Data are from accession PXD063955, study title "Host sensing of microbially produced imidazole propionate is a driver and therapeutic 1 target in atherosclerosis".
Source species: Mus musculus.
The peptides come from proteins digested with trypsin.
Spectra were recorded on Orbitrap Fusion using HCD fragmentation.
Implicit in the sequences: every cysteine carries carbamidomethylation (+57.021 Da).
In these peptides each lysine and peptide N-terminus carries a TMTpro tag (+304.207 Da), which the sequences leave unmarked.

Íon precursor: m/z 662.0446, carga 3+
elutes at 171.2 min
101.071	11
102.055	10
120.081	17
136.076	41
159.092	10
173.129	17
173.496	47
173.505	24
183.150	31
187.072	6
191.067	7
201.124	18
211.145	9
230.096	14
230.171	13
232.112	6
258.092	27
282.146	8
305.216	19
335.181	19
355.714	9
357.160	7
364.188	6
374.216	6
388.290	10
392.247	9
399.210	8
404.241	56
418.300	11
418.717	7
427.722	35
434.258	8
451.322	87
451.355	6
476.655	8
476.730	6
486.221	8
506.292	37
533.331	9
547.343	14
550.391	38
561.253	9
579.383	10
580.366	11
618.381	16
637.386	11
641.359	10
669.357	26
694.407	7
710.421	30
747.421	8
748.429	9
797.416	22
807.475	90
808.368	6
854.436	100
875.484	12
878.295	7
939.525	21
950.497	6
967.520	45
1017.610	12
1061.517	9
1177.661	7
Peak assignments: 451.32 y1 | 550.39 y2 | 710.42 y3 | 355.71 y3^2 | 807.48 y4 | 404.24 y4^2 | 1017.61 y6 | 392.25 b1 | 506.29 b2 | 669.36 b3 | 797.42 b4 | 854.44 b5 | 967.52 b6 | 1177.66 b8 | 950.50 b6-NH3 | 641.36 a3 | 939.53 a6 | 183.15 int(LP-CO) | 211.15 int(LP) | 230.10 int(PC-CO) | 258.09 int(PC) | 357.16 int(PCV) | 101.07 imm(Q) | 136.08 imm(Y) | 305.22 whole tag
Proposed sequence: SNYQGLPLPCVK
Posterior probability: 99%
Alternatives: -
Molecular formula: C77[13C]14H148N18[15N]4O24S | Theoretical neutral mass: 1983.1109 Da | Precursor error: +0.6 ppm | Matched intensity: 62% | Bonds covered: 10 of 11 | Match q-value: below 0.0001 | Protein: SRSF protein kinase 1 (Srpk1, O70551) | Position in protein: 179-190 | Measured neutral mass: 1983.112 Da | Residues the ladder does not order: P7-L8